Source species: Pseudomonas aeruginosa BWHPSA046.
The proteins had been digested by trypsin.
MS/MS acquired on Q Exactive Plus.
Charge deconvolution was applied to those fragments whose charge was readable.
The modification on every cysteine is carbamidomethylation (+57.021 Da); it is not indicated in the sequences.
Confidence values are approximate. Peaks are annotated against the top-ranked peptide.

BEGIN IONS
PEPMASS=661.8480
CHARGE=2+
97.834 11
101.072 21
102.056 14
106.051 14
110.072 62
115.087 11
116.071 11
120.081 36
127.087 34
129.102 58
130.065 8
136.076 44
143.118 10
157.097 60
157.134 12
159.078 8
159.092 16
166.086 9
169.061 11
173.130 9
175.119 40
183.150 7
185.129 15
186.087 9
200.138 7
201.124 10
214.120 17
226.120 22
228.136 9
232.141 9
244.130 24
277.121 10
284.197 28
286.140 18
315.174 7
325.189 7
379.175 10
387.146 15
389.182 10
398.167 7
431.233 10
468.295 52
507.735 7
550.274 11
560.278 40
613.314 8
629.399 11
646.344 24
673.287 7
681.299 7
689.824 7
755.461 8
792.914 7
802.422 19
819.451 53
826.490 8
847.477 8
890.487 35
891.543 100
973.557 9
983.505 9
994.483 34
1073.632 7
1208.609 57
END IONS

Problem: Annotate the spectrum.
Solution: 175.119 y1; 232.141 y2; 379.175 y3; 550.274 y4; 819.451 y7; 890.487 y8; 157.097 b2; 286.140 b3; 802.422 y7-NH3; 826.490 y8-CH4SO; 973.557 y9-CH4SO; 129.102 a2; 228.136 internal-AGV; 102.056 immonium E; 120.081 immonium F

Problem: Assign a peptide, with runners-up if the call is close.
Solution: GVEFAGVLK[Carbamyl]M[Oxidation]GR [90%]

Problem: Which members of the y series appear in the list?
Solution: y1, y2, y3, y4, y7 and y8.

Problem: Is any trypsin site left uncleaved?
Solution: No.

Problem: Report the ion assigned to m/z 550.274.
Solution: Identity of m/z 550.274: y4 - the last 4 residues (KMGR), charge 1+.